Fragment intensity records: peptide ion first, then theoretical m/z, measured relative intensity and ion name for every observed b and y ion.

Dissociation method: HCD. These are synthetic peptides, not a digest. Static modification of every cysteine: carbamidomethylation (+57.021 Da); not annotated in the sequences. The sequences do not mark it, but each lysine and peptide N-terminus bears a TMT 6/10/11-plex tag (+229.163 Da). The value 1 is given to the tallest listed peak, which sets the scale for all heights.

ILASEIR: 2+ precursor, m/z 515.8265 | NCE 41
175.119,0.810(y1) 288.203,1.000(y2) 343.254,0.420(b1) 417.246,0.030(y3) 456.338,0.360(b2) 504.278,0.050(y4) 527.375,0.390(b3) 575.315,0.110(y5) 614.407,0.440(b4) 688.399,0.270(y6)
743.450,0.440(b5)

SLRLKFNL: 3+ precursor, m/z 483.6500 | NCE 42
132.102,0.400(y1) 246.145,0.267(y2) 293.697,0.233(b3^2) 350.239,0.233(b4^2) 528.868,0.533(b5^2) 602.403,0.267(b6^2) 659.424,0.133(b7^2) 699.471,1.000(b4) 750.471,0.367(y4) 863.555,0.167(y5)

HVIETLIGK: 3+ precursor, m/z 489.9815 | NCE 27
273.694,0.070(y3^2) 290.194,0.050(b3^2) 354.716,0.130(b4^2) 367.229,0.050(b1) 376.276,0.090(y1) 405.240,0.330(b5^2) 433.297,1.000(y2) 461.782,0.040(b6^2) 466.298,0.130(b2) 546.381,0.570(y3)
579.382,0.080(b3) 659.465,0.060(y4) 708.424,0.080(b4) 760.513,0.030(y5) 809.472,0.130(b5) 889.556,0.010(y6) 922.556,0.100(b6)

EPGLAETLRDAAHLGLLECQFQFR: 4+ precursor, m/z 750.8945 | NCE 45
175.119,0.160(y1) 322.187,0.070(y2) 359.213,0.400(b1) 450.246,0.060(y3) 456.266,0.020(b2) 513.287,0.100(b3) 530.953,0.040(b13^3) 587.655,0.050(b15^3) 597.314,0.100(y4) 598.845,0.040(b9^2)
626.371,0.120(b4) 656.359,0.320(b10^2) 691.878,0.350(b11^2) 697.408,0.080(b5) 725.373,0.070(y5) 727.396,1.000(b12^2) 795.925,0.230(b13^2) 826.451,0.080(b6) 852.468,0.010(b14^2) 880.978,0.040(b15^2)
885.404,0.210(y6) 927.498,0.040(b7) 1014.446,0.190(y7) 1040.583,0.010(b8) 1127.530,0.140(y8) 1240.614,0.030(y9) 1297.636,0.110(y10) 1410.720,0.020(y11) 1453.785,0.010(b12)

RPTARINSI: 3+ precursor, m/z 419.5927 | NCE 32
132.102,0.917(y1) 193.639,1.000(b1^2) 219.134,0.833(y2) 386.271,0.250(b1) 406.259,0.333(b5^2) 436.253,0.167(y8^2) 462.801,0.417(b6^2) 519.822,0.167(b7^2) 563.338,0.125(b8^2) 673.399,0.250(y6)
774.447,0.167(y7) 871.500,0.709(y8)

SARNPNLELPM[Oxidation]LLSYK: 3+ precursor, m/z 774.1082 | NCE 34
272.674,0.038(b3^2) 317.202,0.019(b1) 329.695,0.113(b4^2) 376.276,0.302(y1) 435.243,0.076(b6^2) 491.785,0.094(b7^2) 539.339,0.264(y2) 544.340,0.019(b3) 548.817,0.245(y7^2) 556.307,1.000(b8^2)
605.359,0.019(y8^2) 612.849,0.679(b9^2) 626.371,0.604(y3) 658.383,0.019(b4) 661.375,0.113(b10^2) 734.893,0.189(b11^2) 739.455,0.283(y4) 791.435,0.094(b12^2) 847.977,0.038(b13^2) 852.539,0.094(y5)
1096.627,0.057(y7) 1111.606,0.113(b8) 1224.690,0.094(b9)

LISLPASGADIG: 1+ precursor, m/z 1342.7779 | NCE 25
343.254,0.090(b1) 456.338,0.220(b2) 519.241,0.020(y6) 543.370,0.250(b3) 656.454,1.000(b4) 687.331,0.370(y8) 753.507,0.040(b5) 800.415,0.060(y9) 824.544,0.180(b6) 887.447,0.030(y10)
911.576,0.150(b7) 968.598,0.070(b8) 1000.531,0.030(y11) 1039.635,0.120(b9) 1154.662,0.370(b10) 1267.746,0.260(b11)

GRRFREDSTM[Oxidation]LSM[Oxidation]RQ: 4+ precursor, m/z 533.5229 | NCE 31
147.076,0.071(y1) 222.150,0.024(b2^2) 269.126,0.024(y4^2) 300.201,0.024(b3^2) 301.526,0.131(b5^3) 303.178,0.024(y2) 325.668,0.024(y5^2) 344.540,0.071(b6^3) 382.883,1.000(b7^3) 411.893,0.024(b8^3)
443.293,0.024(b2) 445.576,0.024(b9^3) 450.213,0.048(y3) 494.588,0.190(b10^3) 532.282,0.095(b11^3) 537.245,0.167(y4) 563.600,0.024(y13^3) 610.305,0.024(b13^3) 650.329,0.095(y5) 741.378,0.024(b10^2)
985.444,0.095(y8)

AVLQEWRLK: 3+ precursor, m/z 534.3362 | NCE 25
301.207,0.030(b1) 376.276,0.090(y1) 400.276,0.040(b2) 416.274,1.000(y4^2) 489.360,0.110(y2) 513.360,0.050(b3) 556.824,0.050(b7^2) 601.366,0.020(y7^2) 613.366,0.020(b8^2) 641.418,0.050(b4)
650.901,0.030(y8^2) 770.461,0.370(b5)

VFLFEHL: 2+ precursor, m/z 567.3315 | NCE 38
269.161,0.690(y2) 329.239,0.300(b1) 398.203,0.060(y3) 476.307,0.490(b2) 501.784,0.240(b6^2) 545.272,0.030(y4) 589.391,0.920(b3) 658.356,0.010(y5) 736.460,0.700(b4) 805.424,0.020(y6)
865.502,1.000(b5)

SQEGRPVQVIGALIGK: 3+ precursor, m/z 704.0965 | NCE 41
317.202,0.153(b1) 376.276,0.294(y1) 394.217,0.188(b5^2) 433.297,1.000(y2) 442.743,0.024(b6^2) 445.261,0.153(b2) 492.277,0.071(b7^2) 546.381,0.553(y3) 556.307,0.412(b8^2) 574.303,0.271(b3)
605.841,0.294(b9^2) 631.325,0.106(b4) 659.465,0.259(y4) 662.383,0.188(b10^2) 690.893,0.541(b11^2) 726.412,0.729(b12^2) 730.502,0.129(y5) 740.482,0.012(y12^2) 768.993,0.271(y13^2) 782.954,0.341(b13^2)
787.524,0.506(y6) 833.514,0.047(y14^2) 839.496,0.082(b14^2) 868.007,0.035(b15^2) 897.544,0.059(y15^2) 900.608,0.224(y7) 983.547,0.035(b7) 999.676,0.071(y8) 1111.606,0.047(b8) 1127.735,0.035(y9)
1210.674,0.035(b9) 1323.856,0.059(y11) 1380.780,0.059(b11) 1451.817,0.047(b12) 1564.901,0.047(b13) 1677.985,0.012(b14)